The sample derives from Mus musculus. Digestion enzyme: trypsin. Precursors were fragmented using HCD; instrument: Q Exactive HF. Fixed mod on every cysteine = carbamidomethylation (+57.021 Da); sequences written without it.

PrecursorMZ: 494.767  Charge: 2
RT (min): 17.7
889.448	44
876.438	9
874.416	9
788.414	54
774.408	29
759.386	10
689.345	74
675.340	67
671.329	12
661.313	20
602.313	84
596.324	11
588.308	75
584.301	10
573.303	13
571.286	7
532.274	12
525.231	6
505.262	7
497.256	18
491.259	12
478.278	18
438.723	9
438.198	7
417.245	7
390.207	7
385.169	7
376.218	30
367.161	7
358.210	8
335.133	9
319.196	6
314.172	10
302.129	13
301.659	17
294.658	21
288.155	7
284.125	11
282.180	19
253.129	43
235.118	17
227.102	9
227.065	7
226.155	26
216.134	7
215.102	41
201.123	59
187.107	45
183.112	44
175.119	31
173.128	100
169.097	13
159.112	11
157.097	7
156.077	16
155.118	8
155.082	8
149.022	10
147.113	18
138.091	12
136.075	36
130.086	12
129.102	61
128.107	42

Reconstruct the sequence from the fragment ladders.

The precursor appears at m/z 494.767 with charge 2+; its neutral mass is 987.519 Da.

Reading the y ions from the C-terminus, with water plus a proton (19.018) as the start:
y1 147.113: +128.095 = K
y3 319.196: +172.083 = perhaps A + T (order unknown)
y4 376.218: +57.022 = G
y5 505.262: +129.044 = E
y6 602.313: +97.051 = P
y7 689.345: +87.032 = S
y8 788.414: +99.069 = V
Interval from the last y ion to the full peptide (MH+): 200.11 = perhaps L/I + S, or T + V (order unknown)

Sequence with mass gaps: [gap 200.11]VSPEG[gap 172.083]K.

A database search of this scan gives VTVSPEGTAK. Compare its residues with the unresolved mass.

VT weighs 200.116, for the gap of 200.11.
TA weighs 172.085, for the gap of 172.083.
Its calculated mass is 987.524 Da, and the precursor gives 987.519.

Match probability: 0.99
Peak assignments:
y(1)	147.113
y(3)	319.196
y(4)	376.218
y(5)	505.262
y(6)	602.313
y(6) 2+	301.659
y(7)	689.345
y(8)	788.414
b(2)	201.123
y(1)-H2O	129.102
y(1)-NH3	130.086
y(4)-H2O	358.210
y(6)-H2O	584.301
y(7)-H2O	671.329
b(2)-H2O	183.112
b(3)-H2O	282.180
a(2)	173.128
internal VS-CO	159.112
internal VS-H2O	169.097
internal VS	187.107
internal PE	227.102
internal PEG	284.125
internal TVS	288.155
internal PEGT	385.169
Likely co-fragmented peptide: VDVSPTSQR, 2+, precursor 494.75. Ions: y(1) 175.119, b(2) 215.102, b(3) 314.172, y(3) 390.207, y(4) 491.259, y(5) 588.308, y(6) 675.340, y(7) 774.408